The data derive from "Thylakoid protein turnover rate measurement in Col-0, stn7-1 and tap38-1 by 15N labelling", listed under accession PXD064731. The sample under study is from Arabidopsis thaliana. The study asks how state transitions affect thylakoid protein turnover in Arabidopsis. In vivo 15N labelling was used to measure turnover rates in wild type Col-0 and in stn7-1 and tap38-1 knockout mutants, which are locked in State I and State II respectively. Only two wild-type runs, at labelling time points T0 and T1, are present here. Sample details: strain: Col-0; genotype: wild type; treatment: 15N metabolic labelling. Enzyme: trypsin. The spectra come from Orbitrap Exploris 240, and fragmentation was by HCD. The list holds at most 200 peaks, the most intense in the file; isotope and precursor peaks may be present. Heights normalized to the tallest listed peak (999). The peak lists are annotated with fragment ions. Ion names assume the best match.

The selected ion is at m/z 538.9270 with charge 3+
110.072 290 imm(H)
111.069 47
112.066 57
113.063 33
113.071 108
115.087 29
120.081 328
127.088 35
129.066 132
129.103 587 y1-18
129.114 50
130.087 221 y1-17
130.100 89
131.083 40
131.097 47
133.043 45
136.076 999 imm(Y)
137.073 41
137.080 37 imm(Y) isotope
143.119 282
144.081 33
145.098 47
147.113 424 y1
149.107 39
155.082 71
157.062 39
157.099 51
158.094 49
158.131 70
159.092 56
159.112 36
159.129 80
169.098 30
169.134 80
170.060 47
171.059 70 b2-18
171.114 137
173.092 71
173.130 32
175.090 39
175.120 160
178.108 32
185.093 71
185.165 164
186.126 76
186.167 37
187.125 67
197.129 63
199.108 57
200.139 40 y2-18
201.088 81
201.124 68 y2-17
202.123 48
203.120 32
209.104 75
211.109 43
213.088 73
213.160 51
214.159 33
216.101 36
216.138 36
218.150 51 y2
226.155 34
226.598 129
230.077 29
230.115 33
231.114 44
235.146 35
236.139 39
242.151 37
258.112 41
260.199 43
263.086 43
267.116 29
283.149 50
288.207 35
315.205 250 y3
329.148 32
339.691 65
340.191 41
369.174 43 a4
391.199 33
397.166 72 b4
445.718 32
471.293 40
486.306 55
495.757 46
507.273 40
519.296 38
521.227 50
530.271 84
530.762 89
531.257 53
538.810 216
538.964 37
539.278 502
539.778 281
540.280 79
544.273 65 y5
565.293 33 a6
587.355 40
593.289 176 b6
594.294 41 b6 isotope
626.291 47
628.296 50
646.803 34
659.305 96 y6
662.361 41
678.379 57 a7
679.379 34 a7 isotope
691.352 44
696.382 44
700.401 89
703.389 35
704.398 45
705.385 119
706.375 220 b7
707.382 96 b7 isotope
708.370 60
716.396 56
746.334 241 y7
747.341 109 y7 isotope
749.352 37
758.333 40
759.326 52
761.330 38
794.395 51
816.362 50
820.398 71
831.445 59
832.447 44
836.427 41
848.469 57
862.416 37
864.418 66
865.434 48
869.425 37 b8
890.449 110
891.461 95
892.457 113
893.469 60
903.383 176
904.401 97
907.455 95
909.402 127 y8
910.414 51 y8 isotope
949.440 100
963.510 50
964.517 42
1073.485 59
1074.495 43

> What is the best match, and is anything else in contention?
GMAHPVLYSDNDPAK (confidence 0.99)
Probably co-isolated: AVAMSATEGLK, 2+, precursor 539.28. Ions: 171.114 [b2], 242.151 [b3], 260.199 [y2], 705.385 [y7], 836.427 [y8], 907.455 [y9]